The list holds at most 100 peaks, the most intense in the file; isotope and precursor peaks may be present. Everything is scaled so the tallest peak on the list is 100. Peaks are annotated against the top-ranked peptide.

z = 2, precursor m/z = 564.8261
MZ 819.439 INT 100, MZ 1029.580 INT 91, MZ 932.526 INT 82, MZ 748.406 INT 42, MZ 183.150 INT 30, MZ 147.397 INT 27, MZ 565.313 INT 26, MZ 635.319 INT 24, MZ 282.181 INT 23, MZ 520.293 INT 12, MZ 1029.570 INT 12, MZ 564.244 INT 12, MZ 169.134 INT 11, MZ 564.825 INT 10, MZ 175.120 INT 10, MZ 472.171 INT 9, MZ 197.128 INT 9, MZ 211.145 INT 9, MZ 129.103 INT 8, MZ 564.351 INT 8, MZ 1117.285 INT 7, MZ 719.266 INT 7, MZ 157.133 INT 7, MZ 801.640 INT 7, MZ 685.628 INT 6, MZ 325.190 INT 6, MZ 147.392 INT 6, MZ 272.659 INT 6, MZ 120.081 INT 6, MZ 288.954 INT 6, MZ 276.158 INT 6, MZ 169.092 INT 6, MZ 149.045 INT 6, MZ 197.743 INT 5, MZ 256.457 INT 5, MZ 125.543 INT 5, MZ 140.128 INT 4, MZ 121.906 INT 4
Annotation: y1+ +R at 175.120, y4+ +LMT at 520.293, y5+ +D at 635.319, y6+ +L at 748.406, y7+ +A at 819.439, y8+ +L at 932.526, y9+ +P at 1029.580, b2+ +VP at 197.128, a2+ at 169.134, p++ at 564.825, int. PL-CO at 183.150, int. PL at 211.145, int. PLA at 282.181
Sequences that fit: {"VPLALDLMTR": "near certain"}
Chemical formula: C50H89N13O14S
Precursor mass error: +0.3 ppm
Explained intensity: 69%
Bond coverage: 7 of 9
Measured neutral mass: 1127.638 Da
Residues whose order the peaks leave open: L7-T9

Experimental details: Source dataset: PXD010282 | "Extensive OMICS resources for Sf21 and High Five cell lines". Species listed for the study: Spodoptera frugiperda and Trichoplusia ni. Experimental condition: strain: High Five; material: cells; extract: tryptic peptides, high pH reversed-phase prefractionated; method: MaxQuant Andromeda peak list, HCD FTMS. The digest was prepared with trypsin. Charge deconvolution was applied to those fragments whose charge was readable.